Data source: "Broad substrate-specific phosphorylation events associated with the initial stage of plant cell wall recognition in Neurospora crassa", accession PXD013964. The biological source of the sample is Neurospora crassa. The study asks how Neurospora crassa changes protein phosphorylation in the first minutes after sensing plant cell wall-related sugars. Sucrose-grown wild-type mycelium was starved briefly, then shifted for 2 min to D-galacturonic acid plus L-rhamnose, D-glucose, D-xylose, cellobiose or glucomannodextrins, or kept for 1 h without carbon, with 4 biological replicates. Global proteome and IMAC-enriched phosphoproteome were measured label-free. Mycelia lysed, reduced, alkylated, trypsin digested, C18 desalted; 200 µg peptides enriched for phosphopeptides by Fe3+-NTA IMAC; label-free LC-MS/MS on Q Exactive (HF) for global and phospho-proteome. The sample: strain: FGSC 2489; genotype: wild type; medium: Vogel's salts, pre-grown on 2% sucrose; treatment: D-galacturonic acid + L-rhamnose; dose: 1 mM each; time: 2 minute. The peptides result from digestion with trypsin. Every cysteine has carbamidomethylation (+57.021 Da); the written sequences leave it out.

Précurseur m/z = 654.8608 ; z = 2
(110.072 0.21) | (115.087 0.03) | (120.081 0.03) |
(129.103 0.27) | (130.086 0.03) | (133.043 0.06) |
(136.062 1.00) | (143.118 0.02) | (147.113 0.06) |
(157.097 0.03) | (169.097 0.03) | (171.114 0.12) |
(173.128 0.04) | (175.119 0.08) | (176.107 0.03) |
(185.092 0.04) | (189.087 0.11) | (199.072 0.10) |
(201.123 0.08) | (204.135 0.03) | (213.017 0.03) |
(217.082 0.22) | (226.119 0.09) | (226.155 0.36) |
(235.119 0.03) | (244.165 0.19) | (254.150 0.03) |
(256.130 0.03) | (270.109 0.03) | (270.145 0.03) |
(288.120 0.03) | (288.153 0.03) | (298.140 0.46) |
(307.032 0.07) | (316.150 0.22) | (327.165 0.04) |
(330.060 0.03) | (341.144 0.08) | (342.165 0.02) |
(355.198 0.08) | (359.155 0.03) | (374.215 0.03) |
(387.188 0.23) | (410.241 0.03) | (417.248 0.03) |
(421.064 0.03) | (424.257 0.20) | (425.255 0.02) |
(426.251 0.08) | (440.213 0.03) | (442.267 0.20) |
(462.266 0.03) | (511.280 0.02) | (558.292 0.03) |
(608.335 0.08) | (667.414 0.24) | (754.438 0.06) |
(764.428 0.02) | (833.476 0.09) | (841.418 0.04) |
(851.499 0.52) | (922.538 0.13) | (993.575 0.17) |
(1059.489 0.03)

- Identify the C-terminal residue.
  The residue is lysine (K).

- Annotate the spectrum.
  m/z 147.113: y1 +K
m/z 244.165: y2 +P
m/z 442.267: y4 +PT
m/z 667.414: y6 +PK
m/z 754.438: y7 +S
m/z 851.499: y8 +P
m/z 426.251: y8²⁺
m/z 922.538: y9 +A
m/z 993.575: y10 +A
m/z 217.082: b2 +DT
m/z 316.150: b3 +V
m/z 387.188: b4 +A
m/z 129.103: y1-H2O
m/z 130.086: y1-NH3
m/z 226.155: y2-H2O
m/z 424.257: y4-H2O
m/z 417.248: y8-H2O²⁺
m/z 199.072: b2-H2O
m/z 298.140: b3-H2O
m/z 440.213: b5-H2O
m/z 189.087: a2
m/z 288.153: a3
m/z 143.118: VA-CO internal
m/z 157.097: PS-CO internal
m/z 169.097: AP internal
m/z 171.114: VA internal
m/z 173.128: TV-CO internal
m/z 185.092: PS internal
m/z 201.123: TV internal
m/z 256.130: APS internal
m/z 327.165: AAPS internal
m/z 410.241: PSPK internal

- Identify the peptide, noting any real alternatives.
  1) DTVAAPSPKPTPK: 99%

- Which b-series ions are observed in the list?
  b2, b3 and b4.